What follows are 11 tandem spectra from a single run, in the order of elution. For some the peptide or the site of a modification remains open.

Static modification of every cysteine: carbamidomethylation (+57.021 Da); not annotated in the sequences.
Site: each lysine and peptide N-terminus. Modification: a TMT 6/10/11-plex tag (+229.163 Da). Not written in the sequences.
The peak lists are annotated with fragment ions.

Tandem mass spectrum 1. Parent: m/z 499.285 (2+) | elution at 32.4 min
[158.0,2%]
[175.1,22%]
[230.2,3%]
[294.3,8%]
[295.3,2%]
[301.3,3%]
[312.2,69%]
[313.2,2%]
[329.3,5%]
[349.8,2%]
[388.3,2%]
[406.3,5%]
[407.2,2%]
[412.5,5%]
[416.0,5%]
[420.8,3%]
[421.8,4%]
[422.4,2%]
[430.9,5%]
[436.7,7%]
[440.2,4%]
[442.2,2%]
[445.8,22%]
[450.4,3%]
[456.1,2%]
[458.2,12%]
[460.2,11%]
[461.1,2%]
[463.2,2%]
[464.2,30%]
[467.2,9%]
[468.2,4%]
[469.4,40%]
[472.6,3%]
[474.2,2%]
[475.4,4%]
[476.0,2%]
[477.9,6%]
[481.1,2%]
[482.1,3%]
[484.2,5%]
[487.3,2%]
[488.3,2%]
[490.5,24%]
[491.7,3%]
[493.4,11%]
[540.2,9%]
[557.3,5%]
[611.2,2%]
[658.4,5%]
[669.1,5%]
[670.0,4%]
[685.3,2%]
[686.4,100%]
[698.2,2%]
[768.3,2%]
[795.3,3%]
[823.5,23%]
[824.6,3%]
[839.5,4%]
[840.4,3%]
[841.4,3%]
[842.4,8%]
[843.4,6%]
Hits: none found

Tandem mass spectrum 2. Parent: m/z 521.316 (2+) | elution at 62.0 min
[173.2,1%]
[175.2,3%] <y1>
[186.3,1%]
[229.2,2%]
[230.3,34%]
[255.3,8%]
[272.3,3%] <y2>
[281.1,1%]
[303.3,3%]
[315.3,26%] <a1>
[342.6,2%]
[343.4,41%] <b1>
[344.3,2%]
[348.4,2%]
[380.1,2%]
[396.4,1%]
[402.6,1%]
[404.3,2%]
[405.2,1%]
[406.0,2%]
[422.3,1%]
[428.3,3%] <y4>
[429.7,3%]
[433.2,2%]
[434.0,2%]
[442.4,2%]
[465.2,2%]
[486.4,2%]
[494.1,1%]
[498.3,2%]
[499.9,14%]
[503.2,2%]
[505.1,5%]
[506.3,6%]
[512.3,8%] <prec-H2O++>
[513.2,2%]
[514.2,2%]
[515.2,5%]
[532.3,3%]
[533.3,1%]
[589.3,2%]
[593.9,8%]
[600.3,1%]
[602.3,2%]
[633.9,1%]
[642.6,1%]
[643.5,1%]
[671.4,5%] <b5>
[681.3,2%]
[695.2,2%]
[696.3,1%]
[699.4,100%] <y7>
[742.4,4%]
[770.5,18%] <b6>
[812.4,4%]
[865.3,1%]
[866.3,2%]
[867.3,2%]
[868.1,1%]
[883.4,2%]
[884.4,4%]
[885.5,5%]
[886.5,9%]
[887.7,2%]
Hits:
#1 IPSSGVPR (very likely)
Formula: C43[13C]4H81N12[15N]O13 | Theoretical neutral mass: 1040.6181 Da

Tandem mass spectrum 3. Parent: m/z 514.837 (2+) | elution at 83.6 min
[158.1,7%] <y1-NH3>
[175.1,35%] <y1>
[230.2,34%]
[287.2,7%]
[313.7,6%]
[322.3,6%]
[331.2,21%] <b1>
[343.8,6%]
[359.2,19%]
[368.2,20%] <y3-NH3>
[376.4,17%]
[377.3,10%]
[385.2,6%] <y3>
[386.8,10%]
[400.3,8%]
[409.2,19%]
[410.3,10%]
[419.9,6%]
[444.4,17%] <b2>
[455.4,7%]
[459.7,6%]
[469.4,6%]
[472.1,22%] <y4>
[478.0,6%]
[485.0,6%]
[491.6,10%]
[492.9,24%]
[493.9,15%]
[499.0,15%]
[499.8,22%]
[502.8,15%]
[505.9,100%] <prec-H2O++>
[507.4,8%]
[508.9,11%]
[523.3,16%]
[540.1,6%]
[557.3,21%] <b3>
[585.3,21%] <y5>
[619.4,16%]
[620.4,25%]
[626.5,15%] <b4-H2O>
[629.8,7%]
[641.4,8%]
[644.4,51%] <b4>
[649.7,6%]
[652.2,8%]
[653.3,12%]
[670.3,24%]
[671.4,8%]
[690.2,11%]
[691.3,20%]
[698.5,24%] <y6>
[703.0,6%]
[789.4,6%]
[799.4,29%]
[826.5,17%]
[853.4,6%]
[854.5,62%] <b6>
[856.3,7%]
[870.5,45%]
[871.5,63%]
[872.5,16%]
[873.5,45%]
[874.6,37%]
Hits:
#1 TIISPLR (likely)

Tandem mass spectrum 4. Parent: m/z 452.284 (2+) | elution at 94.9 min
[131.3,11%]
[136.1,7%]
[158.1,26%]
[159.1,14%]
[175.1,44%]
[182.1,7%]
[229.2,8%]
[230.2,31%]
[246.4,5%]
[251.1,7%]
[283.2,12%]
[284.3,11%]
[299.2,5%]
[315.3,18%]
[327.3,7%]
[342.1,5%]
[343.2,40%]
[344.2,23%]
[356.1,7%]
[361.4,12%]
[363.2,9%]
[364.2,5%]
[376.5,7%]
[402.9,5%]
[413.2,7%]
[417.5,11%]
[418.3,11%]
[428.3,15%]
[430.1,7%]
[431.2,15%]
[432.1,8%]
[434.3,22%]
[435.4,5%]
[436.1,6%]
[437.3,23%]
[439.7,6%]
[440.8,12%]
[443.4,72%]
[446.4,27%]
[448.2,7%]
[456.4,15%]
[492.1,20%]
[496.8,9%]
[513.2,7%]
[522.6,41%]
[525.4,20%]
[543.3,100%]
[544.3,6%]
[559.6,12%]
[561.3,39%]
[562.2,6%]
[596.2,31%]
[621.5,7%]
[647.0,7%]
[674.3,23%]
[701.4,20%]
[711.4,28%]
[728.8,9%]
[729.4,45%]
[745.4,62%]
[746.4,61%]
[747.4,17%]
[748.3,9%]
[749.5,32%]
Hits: unassigned

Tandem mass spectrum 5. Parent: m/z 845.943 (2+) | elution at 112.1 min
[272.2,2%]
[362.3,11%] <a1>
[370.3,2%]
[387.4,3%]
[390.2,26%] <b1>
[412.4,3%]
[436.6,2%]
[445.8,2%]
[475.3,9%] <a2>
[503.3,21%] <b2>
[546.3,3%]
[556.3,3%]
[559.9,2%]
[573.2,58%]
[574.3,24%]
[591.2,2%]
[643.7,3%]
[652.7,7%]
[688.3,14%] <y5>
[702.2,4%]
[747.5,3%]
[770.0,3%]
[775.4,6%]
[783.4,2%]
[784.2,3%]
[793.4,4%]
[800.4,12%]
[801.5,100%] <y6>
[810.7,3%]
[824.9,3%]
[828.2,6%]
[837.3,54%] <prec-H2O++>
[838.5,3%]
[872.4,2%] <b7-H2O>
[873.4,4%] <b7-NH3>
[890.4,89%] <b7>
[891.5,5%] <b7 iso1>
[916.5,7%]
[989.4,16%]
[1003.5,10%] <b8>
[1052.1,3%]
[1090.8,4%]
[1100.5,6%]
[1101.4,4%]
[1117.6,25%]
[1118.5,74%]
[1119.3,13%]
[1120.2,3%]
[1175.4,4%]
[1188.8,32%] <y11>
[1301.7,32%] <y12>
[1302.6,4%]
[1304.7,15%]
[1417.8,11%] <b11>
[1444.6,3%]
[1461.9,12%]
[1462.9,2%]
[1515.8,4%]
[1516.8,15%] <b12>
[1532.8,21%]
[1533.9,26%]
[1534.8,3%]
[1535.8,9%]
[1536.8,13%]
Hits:
#1 CLGSGGELLWDVR (toss-up)
#2 CLGSGGLELWDVR (long shot)

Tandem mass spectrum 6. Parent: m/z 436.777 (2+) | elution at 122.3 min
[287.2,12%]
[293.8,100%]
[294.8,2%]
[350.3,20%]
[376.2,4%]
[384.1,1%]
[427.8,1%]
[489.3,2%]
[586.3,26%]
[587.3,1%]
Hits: not identified

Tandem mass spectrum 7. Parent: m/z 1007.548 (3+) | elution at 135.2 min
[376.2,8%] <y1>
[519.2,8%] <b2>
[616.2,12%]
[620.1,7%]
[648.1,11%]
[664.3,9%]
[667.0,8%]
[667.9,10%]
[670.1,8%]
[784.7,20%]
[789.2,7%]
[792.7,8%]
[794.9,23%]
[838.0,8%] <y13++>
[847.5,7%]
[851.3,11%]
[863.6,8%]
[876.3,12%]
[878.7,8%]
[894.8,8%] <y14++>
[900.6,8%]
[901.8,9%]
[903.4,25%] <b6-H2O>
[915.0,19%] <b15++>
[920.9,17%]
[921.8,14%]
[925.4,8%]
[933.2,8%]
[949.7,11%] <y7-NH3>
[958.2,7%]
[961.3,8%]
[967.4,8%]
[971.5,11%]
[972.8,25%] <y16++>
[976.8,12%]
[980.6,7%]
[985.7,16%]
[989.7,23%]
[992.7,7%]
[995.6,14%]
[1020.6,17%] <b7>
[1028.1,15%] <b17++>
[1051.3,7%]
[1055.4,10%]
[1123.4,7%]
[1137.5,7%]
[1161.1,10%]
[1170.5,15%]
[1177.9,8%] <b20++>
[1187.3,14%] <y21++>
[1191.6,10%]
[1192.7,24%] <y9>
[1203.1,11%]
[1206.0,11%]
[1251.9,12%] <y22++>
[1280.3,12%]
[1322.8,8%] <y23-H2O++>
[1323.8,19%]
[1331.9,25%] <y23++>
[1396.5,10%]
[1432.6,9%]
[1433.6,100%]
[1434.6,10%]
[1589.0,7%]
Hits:
#1 ECEMAAVGGVNVILRPEISVGFSK (very likely)
Formula: C127[13C]8H224N32[15N]2O39S2 | Theoretical neutral mass: 3019.6240 Da

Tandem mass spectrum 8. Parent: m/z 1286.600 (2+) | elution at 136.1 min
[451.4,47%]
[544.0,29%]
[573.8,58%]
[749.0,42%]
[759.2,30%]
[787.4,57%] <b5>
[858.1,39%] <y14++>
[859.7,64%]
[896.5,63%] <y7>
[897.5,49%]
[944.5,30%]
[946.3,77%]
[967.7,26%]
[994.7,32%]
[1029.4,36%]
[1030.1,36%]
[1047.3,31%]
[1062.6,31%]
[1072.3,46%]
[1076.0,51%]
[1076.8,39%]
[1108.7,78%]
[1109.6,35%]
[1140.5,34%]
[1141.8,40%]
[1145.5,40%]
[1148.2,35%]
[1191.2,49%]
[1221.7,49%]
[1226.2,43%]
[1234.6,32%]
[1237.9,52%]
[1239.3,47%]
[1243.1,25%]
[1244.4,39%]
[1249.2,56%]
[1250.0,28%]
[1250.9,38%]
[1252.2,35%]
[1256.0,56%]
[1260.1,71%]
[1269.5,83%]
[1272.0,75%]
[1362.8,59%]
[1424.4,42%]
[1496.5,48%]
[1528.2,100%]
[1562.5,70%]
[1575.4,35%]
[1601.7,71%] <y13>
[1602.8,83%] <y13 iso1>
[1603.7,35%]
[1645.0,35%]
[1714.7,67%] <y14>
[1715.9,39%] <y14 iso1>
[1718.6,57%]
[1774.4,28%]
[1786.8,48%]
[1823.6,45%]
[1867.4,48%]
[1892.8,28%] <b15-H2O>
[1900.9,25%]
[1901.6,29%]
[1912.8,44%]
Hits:
#1 WASVNAIGQMCNDFSPDFQR (likely)

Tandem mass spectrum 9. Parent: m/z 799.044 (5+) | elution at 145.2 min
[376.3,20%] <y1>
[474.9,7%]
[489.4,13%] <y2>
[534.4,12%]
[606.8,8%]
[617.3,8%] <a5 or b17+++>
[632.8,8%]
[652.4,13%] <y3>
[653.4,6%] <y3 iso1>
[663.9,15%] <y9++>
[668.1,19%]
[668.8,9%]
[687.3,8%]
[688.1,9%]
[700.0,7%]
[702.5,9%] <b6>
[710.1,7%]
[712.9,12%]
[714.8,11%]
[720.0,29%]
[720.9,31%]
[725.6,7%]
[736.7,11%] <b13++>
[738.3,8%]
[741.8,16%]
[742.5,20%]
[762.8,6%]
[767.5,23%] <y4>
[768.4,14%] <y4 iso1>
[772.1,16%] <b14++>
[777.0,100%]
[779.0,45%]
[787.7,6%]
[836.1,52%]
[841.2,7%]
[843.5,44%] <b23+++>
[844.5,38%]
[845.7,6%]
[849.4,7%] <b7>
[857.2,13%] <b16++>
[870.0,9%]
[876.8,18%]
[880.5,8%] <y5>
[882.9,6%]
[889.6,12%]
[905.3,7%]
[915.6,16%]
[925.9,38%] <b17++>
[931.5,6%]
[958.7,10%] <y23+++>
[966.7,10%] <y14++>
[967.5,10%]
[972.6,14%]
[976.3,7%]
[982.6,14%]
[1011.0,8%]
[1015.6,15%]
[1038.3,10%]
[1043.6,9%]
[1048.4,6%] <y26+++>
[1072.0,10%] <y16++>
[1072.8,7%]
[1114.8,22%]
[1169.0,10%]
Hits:
#1 LSGGTGFVVATHDAGLHPILLNQHLGEFIDYLK (near certain)
Formula: C179[13C]8H290N44[15N]2O50 | Theoretical neutral mass: 3990.1773 Da

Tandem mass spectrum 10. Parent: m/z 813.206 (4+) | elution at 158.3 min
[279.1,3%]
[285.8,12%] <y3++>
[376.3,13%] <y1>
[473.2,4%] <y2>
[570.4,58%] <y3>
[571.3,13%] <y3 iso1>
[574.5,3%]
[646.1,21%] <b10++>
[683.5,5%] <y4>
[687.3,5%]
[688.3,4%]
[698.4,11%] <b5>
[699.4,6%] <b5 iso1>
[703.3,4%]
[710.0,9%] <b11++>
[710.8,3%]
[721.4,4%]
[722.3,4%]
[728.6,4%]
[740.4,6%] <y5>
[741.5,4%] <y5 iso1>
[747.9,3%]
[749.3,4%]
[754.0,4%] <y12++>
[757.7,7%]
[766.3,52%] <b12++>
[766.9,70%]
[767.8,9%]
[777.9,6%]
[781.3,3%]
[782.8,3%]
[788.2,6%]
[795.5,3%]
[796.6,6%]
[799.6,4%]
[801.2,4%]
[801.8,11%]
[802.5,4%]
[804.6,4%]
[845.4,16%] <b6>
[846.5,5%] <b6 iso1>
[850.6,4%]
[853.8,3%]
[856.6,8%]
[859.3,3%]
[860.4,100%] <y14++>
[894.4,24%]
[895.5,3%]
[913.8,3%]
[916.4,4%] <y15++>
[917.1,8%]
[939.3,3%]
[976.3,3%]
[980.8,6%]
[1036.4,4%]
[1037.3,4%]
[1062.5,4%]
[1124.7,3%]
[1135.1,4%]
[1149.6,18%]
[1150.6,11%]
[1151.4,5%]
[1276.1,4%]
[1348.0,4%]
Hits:
#1 QLAGVFPANYQLPDPQEGIEIGLPPK (near certain)
Formula: C145[13C]8H239N33[15N]2O42 | Theoretical neutral mass: 3248.7851 Da

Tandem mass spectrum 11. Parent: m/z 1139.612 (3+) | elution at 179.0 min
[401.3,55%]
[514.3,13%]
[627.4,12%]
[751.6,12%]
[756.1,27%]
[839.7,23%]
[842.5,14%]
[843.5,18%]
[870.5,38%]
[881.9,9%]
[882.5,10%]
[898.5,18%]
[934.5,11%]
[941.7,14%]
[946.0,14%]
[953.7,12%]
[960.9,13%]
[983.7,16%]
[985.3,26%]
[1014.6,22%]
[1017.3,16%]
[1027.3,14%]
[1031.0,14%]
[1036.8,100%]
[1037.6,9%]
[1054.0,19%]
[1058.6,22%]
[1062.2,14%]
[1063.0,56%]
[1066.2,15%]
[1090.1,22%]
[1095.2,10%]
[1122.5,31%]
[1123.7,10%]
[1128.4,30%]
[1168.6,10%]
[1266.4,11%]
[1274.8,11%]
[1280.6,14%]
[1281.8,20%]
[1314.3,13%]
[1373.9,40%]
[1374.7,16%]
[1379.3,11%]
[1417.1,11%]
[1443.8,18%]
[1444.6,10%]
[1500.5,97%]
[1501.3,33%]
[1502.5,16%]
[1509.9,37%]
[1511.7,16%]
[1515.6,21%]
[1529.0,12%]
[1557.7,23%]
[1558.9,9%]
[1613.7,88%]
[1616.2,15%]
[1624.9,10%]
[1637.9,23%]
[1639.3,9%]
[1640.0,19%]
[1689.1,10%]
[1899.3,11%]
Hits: unassigned

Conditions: The sample derives from Paratrimastix pyriformis. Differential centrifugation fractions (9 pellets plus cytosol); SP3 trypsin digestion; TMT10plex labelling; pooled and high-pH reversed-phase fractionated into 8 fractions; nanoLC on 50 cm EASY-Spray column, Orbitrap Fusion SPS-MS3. Sample details: material: cells; tmt channels: differential centrifugation subcellular fractions (LOPIT). The digestion used trypsin. Fragmentation: CID; instrument: Orbitrap Fusion. Fragment tolerance: 0.5 m/z.